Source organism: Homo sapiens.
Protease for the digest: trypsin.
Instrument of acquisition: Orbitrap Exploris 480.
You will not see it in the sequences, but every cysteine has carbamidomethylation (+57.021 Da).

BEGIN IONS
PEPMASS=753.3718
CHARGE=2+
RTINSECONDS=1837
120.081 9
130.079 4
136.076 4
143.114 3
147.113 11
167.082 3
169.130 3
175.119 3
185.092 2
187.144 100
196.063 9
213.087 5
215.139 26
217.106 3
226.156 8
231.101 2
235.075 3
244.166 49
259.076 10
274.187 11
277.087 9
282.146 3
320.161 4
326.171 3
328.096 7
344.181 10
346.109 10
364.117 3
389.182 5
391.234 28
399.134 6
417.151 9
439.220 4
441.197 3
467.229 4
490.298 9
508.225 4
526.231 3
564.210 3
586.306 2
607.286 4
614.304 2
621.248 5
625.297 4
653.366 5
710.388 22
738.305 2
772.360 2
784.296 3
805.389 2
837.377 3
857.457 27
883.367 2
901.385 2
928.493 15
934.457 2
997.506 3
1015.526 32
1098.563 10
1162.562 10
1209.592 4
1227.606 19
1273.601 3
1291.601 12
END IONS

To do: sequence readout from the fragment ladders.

For precursor m/z 753.3718 and charge 2+: neutral mass 1504.729 Da.

y series, reading in from the C-terminus, initial value water plus a proton (19.018):
y1 147.113: +128.095 = K
y2 244.166: +97.053 = P
y3 391.234: +147.068 = F
y4 490.298: +99.064 = V
y5 653.366: +163.068 = Y
y6 710.388: +57.022 = G
y7 857.457: +147.069 = F
y8 928.493: +71.036 = A
y9 1015.526: +87.033 = S
y10 1162.562: +147.036 = M(+15.99)
y11 1291.601: +129.039 = E
The whole peptide (MH+) lies 214.14 above the last y ion, matching a gap that may be L/I + T (this step gives no order)

b series, read from the N-terminus, starting from a proton (1.007):
b2 215.139: +214.132 = a gap that may be L/I + T (this step gives no order)
b3 344.181: +129.042 = E

So far the sequence reads <214.132>EM[Oxidation]SAFGYVFPK, with masses in place of the unread parts.

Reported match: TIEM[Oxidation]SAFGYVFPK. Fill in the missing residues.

- TI: calculated 214.132, observed 214.132
Whole peptide: calculated 1504.727 Da, measured 1504.729.

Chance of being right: 0.99
Explained peaks: {"y1+": 147.113, "y2+": 244.166, "y3+": 391.234, "y4+": 490.298, "y5+": 653.366, "y6+": 710.388, "y7+": 857.457, "y8+": 928.493, "y9+": 1015.526, "y10+": 1162.562, "y11+": 1291.601, "b2+": 215.139, "b3+": 344.181, "y2-H2O+": 226.156, "y9-H2O+": 997.506, "y10-CH4SO+": 1098.563, "y11-CH4SO+": 1227.606, "y11-H2O+": 1273.601, "b3-H2O+": 326.171, "a2+": 187.144, "internal M[Oxidation]S": 235.075, "internal EM[Oxidation]-H2O": 259.076, "internal EM[Oxidation]": 277.087, "internal GYV": 320.161, "internal EM[Oxidation]S-H2O": 346.109, "internal EM[Oxidation]S": 364.117, "internal FGYV": 467.229, "F immonium": 120.081, "Y immonium": 136.076}